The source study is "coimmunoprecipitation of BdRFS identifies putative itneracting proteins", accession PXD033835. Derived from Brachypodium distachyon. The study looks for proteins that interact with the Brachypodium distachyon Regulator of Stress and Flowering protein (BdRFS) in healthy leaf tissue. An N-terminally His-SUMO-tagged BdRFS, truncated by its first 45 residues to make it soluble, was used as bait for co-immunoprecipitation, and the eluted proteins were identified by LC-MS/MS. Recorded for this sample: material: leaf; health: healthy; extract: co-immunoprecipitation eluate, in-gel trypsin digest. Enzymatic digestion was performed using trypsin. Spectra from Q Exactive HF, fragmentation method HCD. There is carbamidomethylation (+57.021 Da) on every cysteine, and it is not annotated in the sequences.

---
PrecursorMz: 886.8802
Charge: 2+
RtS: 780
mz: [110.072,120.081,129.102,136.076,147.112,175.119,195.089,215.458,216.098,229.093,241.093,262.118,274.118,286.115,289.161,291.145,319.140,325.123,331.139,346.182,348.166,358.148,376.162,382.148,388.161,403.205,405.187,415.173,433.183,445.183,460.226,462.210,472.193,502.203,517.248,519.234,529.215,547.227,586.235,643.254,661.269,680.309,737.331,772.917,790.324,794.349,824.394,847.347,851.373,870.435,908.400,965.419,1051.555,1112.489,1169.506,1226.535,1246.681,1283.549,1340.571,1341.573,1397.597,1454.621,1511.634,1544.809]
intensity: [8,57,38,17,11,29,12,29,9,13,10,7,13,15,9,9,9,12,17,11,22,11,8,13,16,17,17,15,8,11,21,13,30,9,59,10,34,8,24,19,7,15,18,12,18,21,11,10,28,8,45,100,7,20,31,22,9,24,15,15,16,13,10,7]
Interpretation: GGFGGGGGGGFGGGGGYGGGGGGR
Certainty: high
Formula: C73H101N27O26 | Precursor error: +2.7 ppm | Matched intensity: 75% | Bonds covered: 20 of 23 | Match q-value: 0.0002 | From protein: RRM domain-containing protein (LOC100840808, I1HUJ9) | Protein positions: 123-146 | Protein's organism: Brachypodium distachyon
Annotation:
mz,ion
120.081,immonium F
136.076,immonium Y
175.119,y1
229.093,GGGG internal
262.118,b3
289.161,y3
291.145,a4
319.140,b4
346.182,y4
348.166,a5
358.148,b5-H2O
376.162,b5
403.205,y5
405.187,a6
415.173,b6-H2O
433.183,b6
460.226,y6
472.193,b7-H2O
517.248,y7
519.234,a8
529.215,b8-H2O
547.227,b8
586.235,b9-H2O
643.254,b10-H2O
661.269,b10
680.309,y8
737.331,y9
790.324,b11-H2O
794.349,y10
847.347,b12-H2O
851.373,y11
908.400,y12
965.419,y13
1112.489,y14
1169.506,y15
1226.535,y16
1283.549,y17
1340.571,y18
1341.573,y18 iso1
1397.597,y19
1454.621,y20
1511.634,y21